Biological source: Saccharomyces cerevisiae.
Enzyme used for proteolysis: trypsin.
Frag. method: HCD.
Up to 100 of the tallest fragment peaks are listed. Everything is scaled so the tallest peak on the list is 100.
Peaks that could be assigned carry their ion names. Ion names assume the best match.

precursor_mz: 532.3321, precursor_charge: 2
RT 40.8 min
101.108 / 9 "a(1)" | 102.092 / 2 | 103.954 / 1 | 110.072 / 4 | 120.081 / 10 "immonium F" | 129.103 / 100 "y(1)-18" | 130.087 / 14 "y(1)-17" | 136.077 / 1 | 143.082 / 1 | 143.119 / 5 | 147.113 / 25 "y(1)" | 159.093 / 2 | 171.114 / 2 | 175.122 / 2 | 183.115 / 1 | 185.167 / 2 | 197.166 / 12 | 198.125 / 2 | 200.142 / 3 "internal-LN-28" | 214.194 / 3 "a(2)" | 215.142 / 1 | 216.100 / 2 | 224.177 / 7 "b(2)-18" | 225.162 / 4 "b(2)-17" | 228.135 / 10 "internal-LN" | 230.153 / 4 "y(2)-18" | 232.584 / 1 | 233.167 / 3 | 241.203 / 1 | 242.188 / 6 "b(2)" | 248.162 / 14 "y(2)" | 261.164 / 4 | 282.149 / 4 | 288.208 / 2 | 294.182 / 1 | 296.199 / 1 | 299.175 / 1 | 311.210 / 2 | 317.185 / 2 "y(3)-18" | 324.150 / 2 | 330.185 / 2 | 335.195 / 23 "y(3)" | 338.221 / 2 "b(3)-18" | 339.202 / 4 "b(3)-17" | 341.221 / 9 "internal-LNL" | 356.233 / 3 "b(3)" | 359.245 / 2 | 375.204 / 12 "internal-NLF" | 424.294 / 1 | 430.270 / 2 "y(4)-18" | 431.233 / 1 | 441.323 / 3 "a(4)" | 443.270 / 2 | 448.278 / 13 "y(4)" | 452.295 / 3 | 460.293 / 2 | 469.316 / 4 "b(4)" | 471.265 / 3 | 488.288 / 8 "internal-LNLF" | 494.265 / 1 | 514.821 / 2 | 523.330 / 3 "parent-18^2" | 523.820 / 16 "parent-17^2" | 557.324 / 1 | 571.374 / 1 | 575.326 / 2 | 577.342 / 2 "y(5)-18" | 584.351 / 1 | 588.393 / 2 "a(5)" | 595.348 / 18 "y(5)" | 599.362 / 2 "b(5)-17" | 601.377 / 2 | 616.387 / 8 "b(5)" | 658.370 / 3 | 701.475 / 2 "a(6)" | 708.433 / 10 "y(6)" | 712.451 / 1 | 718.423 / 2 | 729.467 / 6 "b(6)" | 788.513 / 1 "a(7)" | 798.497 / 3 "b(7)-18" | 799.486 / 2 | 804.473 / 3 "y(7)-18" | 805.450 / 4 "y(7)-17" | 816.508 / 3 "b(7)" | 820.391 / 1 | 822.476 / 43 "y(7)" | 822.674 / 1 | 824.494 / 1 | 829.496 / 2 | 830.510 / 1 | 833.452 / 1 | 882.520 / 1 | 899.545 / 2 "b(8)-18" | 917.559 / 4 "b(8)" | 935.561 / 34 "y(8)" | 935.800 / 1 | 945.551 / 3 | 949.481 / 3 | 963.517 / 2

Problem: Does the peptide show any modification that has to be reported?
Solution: No modifications to list.

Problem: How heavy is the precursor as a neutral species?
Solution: The calculation (m/z − 1.00728) × 2 returns 1062.650 Da.

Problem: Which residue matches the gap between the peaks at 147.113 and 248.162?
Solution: Taking the difference yields 101.049, in agreement with threonine (T), residue mass 101.048.

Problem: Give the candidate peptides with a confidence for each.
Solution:
1. KLNLFLSTK [almost certain]